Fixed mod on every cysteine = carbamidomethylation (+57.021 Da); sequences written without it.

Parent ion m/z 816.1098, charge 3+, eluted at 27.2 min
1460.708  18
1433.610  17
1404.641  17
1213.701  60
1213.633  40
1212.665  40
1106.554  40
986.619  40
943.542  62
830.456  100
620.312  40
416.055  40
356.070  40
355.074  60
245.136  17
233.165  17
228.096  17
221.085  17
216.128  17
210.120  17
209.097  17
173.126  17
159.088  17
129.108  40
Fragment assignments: y10 = 1212.67, b6 = 620.31, b8 = 830.46, b9 = 943.54
Putative peptide: SKGEFAPIIYQPEIWNLKQGK 60%

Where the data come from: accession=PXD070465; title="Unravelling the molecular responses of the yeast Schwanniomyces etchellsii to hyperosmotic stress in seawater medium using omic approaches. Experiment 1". Experimental condition: organism: Schwanniomyces etchellsii; strain: CECT 11406; material: yeast cells. Enzyme used for proteolysis: trypsin. The instrument was TripleTOF 6600+.